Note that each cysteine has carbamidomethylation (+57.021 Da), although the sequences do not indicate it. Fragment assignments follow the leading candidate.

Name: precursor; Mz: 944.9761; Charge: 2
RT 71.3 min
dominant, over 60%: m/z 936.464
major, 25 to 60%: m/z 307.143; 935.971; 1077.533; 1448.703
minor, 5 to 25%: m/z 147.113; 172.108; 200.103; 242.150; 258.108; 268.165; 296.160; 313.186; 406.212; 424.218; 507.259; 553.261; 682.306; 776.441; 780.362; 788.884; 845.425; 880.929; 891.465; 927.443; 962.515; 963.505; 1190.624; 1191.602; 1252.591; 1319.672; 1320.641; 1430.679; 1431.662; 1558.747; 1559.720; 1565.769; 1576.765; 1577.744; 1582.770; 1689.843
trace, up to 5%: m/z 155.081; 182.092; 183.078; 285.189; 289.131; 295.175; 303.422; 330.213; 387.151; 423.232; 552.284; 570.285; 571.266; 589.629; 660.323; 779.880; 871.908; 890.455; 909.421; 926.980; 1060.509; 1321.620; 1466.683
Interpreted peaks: {"936.464": "prec-NH3++", "935.971": "prec-H2O++", "307.143": "y2+", "1077.533": "y9+", "1448.703": "y12+", "313.186": "b3+", "1190.624": "y10+", "962.515": "y8+", "1319.672": "y11+", "200.103": "b2+", "1576.765": "y13+", "845.425": "y14++", "776.441": "y6+", "553.261": "b5-NH3+", "927.443": "b8+", "1559.720": "y13-NH3+", "296.160": "b3-NH3+", "172.108": "a2+", "1689.843": "y14+", "424.218": "b4-NH3+", "788.884": "y13++", "1565.769": "b14-NH3+", "406.212": "y3+", "780.362": "y13-NH3++", "1558.747": "y13-H2O+", "891.465": "y7+", "242.150": "internal-IQ", "258.108": "internal-QE", "682.306": "b6-NH3+", "1430.679": "y12-H2O+", "1252.591": "b11-NH3+", "507.259": "y4+", "147.113": "y1+", "1431.662": "y12-NH3+", "295.175": "b3-H2O+", "423.232": "b4-H2O+", "387.151": "internal-QEE", "909.421": "b8-H2O+", "182.092": "b2-H2O+", "570.285": "b5+", "289.131": "y2-H2O+", "1060.509": "y9-NH3+", "871.908": "b15++", "660.323": "y11++", "779.880": "y13-H2O++", "183.078": "b2-NH3+", "285.189": "a3+", "552.284": "b5-H2O+"}
Proposed peptides:
* QAIQEEIDADRITVCK - 99%
Chemical formula: C78H133N23O29S
Calculated mass: 1887.9360 Da
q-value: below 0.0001
Stretches of unproven order: Q1-A2, R11-I12

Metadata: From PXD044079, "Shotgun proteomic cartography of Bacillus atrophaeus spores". The sample derives from Bacillus atrophaeus ATCC 9372. Experimental condition: strain: ATCC 9372; material: spores; extract: SDS-PAGE single band, trypsin digest. The protease here was trypsin. Analysis was carried out on Q Exactive HF.